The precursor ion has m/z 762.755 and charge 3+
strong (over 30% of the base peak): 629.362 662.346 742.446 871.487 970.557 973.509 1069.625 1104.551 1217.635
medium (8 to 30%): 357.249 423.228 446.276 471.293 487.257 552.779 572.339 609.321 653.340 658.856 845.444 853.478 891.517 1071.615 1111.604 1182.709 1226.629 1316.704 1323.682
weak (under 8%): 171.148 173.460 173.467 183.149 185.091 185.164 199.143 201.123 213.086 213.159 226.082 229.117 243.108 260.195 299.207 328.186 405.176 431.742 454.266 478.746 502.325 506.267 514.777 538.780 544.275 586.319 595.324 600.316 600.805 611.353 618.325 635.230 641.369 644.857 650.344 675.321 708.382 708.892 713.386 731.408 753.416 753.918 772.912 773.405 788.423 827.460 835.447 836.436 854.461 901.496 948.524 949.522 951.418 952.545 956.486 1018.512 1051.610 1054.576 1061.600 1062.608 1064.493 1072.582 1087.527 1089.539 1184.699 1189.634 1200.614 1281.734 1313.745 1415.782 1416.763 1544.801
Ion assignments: 260.195 y(2), 357.249 y(3), 471.293 y(4), 572.339 y(5), 629.362 y(6), 742.446 y(7), 871.487 y(8), 970.557 y(9), 1069.625 y(10), 1182.709 y(11), 1313.745 y(12), 299.207 b(3), 446.276 b(4), 618.325 b(6), 731.408 b(7), 845.444 b(8), 423.228 b(8)^2, 973.509 b(9), 487.257 b(9)^2, 1104.551 b(10), 552.779 b(10)^2, 1217.635 b(11), 609.321 b(11)^2, 1316.704 b(12), 658.856 b(12)^2, 1415.782 b(13), 1544.801 b(14), 772.912 b(14)^2, 454.266 y(4)-NH3, 611.353 y(6)-H2O, 853.478 y(8)-H2O, 854.461 y(8)-NH3, 952.545 y(9)-H2O, 1051.610 y(10)-H2O, 544.275 b(5)-NH3, 600.316 b(6)-H2O, 956.486 b(9)-NH3, 478.746 b(9)-NH3^2, 1087.527 b(10)-NH3, 1200.614 b(11)-NH3, 600.805 b(11)-NH3^2, 650.344 b(12)-NH3^2, 1189.634 a(11), 171.148 int(VV-CO), 185.164 int(IV-CO), 199.143 int(VV), 201.123 int(VE-CO), 213.159 int(IV), 229.117 int(VE), 243.108 int(NQ), 328.186 int(VVE)
Best candidate: KAVFN[+0.9840]GLNQMIVVELGTNPLK (98%)
Elemental formula: C103H172N26O30S
Calculated monoisotopic mass: 2285.2453 Da
Intensity explained: 66%
Bond coverage: 16 of 20
Observed mass: 2285.243 Da
Order not fixed by the main ion series: K1-V3, N5-G6, L20-K21

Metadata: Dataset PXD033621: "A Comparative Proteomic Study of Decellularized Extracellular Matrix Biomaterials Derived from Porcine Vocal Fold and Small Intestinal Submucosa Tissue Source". Source species: Sus scrofa. Recorded for this sample: material: vocal fold; treatment: native (not decellularized). Proteolysis was carried out with trypsin. Source instrument: Orbitrap Fusion.